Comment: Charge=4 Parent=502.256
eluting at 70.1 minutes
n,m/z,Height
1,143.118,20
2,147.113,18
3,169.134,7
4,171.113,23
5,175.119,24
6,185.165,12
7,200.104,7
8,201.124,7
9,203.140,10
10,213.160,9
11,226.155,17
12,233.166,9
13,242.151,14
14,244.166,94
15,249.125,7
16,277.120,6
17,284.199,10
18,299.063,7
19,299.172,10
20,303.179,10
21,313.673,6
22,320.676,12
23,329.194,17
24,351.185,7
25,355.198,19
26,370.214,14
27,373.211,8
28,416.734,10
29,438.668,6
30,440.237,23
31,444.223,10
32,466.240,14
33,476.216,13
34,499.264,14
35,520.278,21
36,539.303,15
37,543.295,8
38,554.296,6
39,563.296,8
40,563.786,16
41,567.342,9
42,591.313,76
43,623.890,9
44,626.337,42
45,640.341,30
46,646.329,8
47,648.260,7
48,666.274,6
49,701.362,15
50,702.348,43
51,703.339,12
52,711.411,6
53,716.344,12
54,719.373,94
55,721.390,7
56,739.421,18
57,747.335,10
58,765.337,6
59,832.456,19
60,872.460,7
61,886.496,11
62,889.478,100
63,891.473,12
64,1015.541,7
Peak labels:
175.119 → y(1)
303.179 → y(2)
313.673 → y(5)^2
370.214 → y(6)^2
440.237 → y(3)
499.264 → y(8)-H2O^2
539.303 → y(4)
563.296 → y(9)-H2O^2
563.786 → y(9)-NH3^2
626.337 → y(5)
701.362 → y(11)-H2O^2
716.344 → b(6)
739.421 → y(6)
886.496 → y(7)
1015.541 → y(8)
Sequence: LKEDTEFQEFLSVHQR
Assignment confidence: 0.99
Mods: none
Elemental formula: C89H136N24O29
Matched intensity: 21%
Measured neutral mass: 2004.995 Da

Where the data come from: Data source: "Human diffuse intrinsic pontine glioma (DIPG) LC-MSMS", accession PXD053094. Source organism: Homo sapiens. Experimental condition: material: anti-Flag immunoprecipitate from whole-cell lysate; extract: Flag affinity pull-down, SDS-PAGE gel bands. Digestion was done with trypsin. Tandem mass spectra were obtained on Q Exactive HF by means of HCD fragmentation.